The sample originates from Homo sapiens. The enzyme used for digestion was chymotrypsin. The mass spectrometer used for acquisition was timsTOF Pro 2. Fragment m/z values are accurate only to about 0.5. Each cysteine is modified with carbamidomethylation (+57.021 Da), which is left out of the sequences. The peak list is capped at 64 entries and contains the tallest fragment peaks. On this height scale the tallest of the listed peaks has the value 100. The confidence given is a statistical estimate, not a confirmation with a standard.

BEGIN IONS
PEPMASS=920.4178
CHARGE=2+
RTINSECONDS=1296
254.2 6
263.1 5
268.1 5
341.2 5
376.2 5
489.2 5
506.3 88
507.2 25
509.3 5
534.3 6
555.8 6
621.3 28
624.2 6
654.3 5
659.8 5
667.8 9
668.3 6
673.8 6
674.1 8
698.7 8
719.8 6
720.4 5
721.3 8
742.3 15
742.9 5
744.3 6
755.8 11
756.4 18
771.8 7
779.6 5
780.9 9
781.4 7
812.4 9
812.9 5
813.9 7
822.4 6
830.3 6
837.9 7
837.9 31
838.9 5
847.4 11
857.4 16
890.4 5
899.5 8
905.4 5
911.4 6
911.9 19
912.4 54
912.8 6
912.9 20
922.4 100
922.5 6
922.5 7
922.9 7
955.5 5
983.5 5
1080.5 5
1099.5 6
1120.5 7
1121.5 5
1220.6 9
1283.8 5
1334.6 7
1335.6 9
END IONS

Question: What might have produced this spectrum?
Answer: SELHCDKLHVDPENF - 0.99

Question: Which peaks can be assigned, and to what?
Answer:
506.3 → y4
837.9 → b14(2+)
621.3 → y5
507.2 → y4 M+1
857.4 → y7
742.3 → b6
755.8 → y12(2+)
812.4 → y13(2+)
667.8 → b11(2+)
780.9 → b13(2+)
1334.6 → b11
1120.5 → b9
911.4 → precursor-H2O(2+)
489.2 → y4-NH3
983.5 → b8
720.4 → y6
263.1 → y2-NH3
1121.5 → b9 M+1
1080.5 → y9-H2O
955.5 → a8

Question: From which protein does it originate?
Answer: Hemoglobin subunit delta (HBD, P02042), residues 90 to 104 (other genes whose proteins hold it: 6).

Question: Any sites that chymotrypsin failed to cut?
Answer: 2 left uncut: after L3 and L8.